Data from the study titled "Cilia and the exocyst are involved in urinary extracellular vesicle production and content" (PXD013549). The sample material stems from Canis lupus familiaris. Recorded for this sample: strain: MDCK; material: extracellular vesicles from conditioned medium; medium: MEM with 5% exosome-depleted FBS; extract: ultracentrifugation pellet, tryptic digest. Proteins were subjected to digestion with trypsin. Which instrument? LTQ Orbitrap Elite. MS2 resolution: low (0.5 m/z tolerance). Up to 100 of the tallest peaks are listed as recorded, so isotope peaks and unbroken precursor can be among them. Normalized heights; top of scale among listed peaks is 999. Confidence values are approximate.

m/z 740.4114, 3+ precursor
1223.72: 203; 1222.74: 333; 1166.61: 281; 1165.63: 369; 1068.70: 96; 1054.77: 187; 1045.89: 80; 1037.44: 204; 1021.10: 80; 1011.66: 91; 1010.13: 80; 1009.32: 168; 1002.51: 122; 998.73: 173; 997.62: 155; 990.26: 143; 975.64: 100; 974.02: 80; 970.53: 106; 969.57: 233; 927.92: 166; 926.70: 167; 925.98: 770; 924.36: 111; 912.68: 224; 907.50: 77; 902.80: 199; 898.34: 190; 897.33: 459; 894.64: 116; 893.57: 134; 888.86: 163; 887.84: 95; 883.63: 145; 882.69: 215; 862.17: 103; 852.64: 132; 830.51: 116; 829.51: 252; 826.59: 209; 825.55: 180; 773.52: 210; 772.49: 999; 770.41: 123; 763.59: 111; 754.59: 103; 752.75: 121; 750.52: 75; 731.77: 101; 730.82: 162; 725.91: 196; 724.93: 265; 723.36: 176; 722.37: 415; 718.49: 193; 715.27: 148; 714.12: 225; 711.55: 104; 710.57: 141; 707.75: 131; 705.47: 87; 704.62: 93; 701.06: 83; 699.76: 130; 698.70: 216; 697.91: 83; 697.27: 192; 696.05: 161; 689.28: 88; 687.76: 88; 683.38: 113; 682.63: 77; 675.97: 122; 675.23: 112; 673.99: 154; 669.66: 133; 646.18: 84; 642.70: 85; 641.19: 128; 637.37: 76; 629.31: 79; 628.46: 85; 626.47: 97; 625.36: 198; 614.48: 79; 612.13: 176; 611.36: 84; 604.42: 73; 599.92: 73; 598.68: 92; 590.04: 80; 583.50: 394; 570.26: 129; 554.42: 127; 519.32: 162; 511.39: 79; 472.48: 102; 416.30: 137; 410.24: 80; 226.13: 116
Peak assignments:
m/z 416.30: y4
m/z 825.55: y8
m/z 912.68: y9 +S
m/z 1011.66: y10 +V
m/z 1068.70: y11 +G
m/z 1165.63: y12 +P
m/z 583.50: y12++
m/z 696.05: y14++ +PK
m/z 897.33: y18++
m/z 697.91: b14++
m/z 902.80: b18++
m/z 410.24: b4-NH3
m/z 1166.61: y12 13C
Plausible peptides:
#1 [Carbamidomethyl]-SGPKPFSAPKPGVSPSPKPTAK	unlikely
#2 SGPKPFSAPK[Carbamidomethyl]PGVSPSPKPTAK	unlikely
#3 SGPK[Carbamidomethyl]PFSAPKPGVSPSPKPTAK	unlikely
Precursor neutral mass: 2218.212 Da